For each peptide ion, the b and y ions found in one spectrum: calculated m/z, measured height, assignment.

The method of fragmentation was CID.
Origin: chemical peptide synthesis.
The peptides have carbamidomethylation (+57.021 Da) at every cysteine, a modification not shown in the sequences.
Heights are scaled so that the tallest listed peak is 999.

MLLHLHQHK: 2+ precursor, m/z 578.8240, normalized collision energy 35
245.132/239 b2
248.141/94 b4++
275.148/21 y4++
284.172/156 y2
331.690/21 y5++
358.216/94 b3
400.220/614 y6++
412.230/166 y3
437.242/10 b7++
456.762/999 y7++
495.275/468 b4
505.771/749 b8++
513.304/219 y8++
549.289/864 y4
608.359/593 b5
662.373/687 y5
745.418/448 b6
799.432/666 y6
873.476/572 b7
912.516/229 y7
1010.535/541 b8
1025.600/21 y8

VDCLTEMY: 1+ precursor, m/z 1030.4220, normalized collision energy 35
375.133/40 b3
488.217/30 b4
543.212/30 y4
589.265/70 b5
656.296/20 y5
718.308/330 b6
816.327/50 y6
849.348/999 b7

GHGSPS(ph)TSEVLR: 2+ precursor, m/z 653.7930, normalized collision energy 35
195.088/320 b2
252.109/160 b3
288.203/90 y2
302.100/10 b6++
339.141/480 b4
387.271/130 y3
396.140/20 b8++
436.194/110 b5
484.726/40 y8++
510.195/40 b10++
516.314/90 y4
528.242/50 y9++
556.753/999 y10++
566.737/70 b11++
603.192/170 b6
603.346/50 y5
625.282/400 y11++
704.240/260 b7
791.272/60 b8
871.392/370 y7
920.315/80 b9
968.445/480 y8
1019.383/60 b10
1055.477/70 y9
1112.498/400 y10
1132.467/80 b11

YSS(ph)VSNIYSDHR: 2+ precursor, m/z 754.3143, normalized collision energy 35
251.103/50 b2
312.178/719 y2
395.696/20 y6++
418.101/50 b3
427.205/60 y3
452.717/30 y7++
496.233/100 y8++
514.237/370 y4
545.767/360 y9++
604.201/30 b5
629.267/480 y10++
667.258/10 b11++
672.783/30 y11++
677.300/999 y5
718.244/60 b6
790.384/280 y6
831.328/130 b7
904.427/290 y7
991.459/849 y8
994.392/40 b8
1081.424/80 b9
1090.528/370 y9
1196.451/110 b10
1257.526/20 y10
1333.510/50 b11

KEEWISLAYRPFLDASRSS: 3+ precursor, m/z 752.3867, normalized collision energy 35
258.145/20 b2
387.187/30 b3
490.246/30 y9++
507.252/220 y5
568.296/30 y10++
573.267/20 b4
622.279/30 y6
638.838/50 b10++
649.828/110 y11++
685.347/170 y12++
686.351/80 b5
687.364/30 b11++
735.363/40 y7
741.889/90 y13++
773.383/10 b6
785.405/509 y14++
817.440/20 b13++
841.947/330 y15++
874.954/190 b14++
886.467/30 b7
910.473/20 b15++
934.986/470 y16++
953.989/10 b16++
957.504/20 b8
979.484/100 y9
999.508/639 y17++
1064.029/999 y18++

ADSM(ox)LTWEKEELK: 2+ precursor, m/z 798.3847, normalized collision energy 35
260.197/100 y2
389.239/40 y3
421.139/20 b4
518.282/80 y4
531.777/10 y8++
534.223/30 b5
588.319/20 y9++
635.271/30 b6
646.377/180 y5
661.837/30 y10++
668.790/20 b11++
705.353/999 y11++
725.332/20 b12++
762.866/60 y12++
775.420/140 y6
821.350/20 b7
950.392/40 b8
961.499/230 y7
1062.547/270 y8
1078.487/10 b9
1175.631/90 y9
1207.530/40 b10
1336.573/170 b11
1449.657/70 b12